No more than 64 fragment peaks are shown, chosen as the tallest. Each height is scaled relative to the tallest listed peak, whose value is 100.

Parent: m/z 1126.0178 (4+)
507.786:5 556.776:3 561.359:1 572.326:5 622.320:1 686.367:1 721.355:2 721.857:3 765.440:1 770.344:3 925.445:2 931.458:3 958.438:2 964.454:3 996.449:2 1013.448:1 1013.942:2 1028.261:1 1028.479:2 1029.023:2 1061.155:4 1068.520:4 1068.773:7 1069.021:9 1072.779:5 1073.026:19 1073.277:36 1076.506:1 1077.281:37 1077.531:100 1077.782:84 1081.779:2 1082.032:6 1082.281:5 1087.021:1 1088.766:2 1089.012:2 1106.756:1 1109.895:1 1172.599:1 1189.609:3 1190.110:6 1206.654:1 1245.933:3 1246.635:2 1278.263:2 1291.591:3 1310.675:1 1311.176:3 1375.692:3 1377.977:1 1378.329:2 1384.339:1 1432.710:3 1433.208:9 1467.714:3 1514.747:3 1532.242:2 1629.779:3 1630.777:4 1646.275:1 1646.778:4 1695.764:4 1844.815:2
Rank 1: (tmt)-LNDNINC(cam)VINDDYIK(tmt)DIEEDS(ph)ENDNNS(ph)RQGK(tmt) (90%)
Modified residues: a TMT 6/10/11-plex tag on the N-terminus, carbamidomethylation on C7, a TMT 6/10/11-plex tag on K15, phosphorylation on S21, phosphorylation on S27 and a TMT 6/10/11-plex tag on K31
Elemental formula: C171[13C]12H295N48[15N]3O74P2S
Calculated mass: 4500.0398 Da
Mass error: +0.5 ppm
Explained intensity: 13%
Backbone bonds with an ion: 10 of 30
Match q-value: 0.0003
From protein: Uncharacterized protein (PF3D7_1308400, C0H5A6)
Species: Plasmodium falciparum
Neutral mass: 4500.042 Da
Order not fixed by the main ion series: L1-D3, I5-V8, I9-D11, Y13-D16, I17-E18, E19-D20, S21-D24, N25-R28, Q29-K31
Assignments:
561.36 → y3
556.78 → y7^2
996.45 → y20^3
572.33 → b3
686.37 → b4
1172.60 → b8
1514.75 → b11
1629.78 → b12
1189.61 → b16^2
1310.68 → b18^2
1432.71 → b20^2
507.79 → y7-H3PO4^2
622.32 → y9-H3PO4^2
770.34 → y11-H3PO4^2
1013.45 → y15-H3PO4^2
1646.28 → b24-H3PO4^2
1013.94 → y15-H3PO4^2+i
1190.11 → b16^2+i
1311.18 → b18^2+i
1630.78 → b12+i
1646.78 → b24-H3PO4^2+i

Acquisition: In terms of species, the sample is from Plasmodium falciparum 3D7. Experimental condition: strain: 3D7 DiCre PP7-HA:loxP; material: schizonts (saponin-lysed parasite pellet); medium: RPMI 1640 with Albumax II in human erythrocytes; extract: SMOAC phosphopeptide enrichment, basic reversed-phase fractionation; tmt channels: vehicle (DMSO) vs rapamycin-induced PP7 disruption, 5 each; fraction: fraction 4. Proteolysis was carried out with trypsin. Data were collected with CID fragmentation on Orbitrap Eclipse.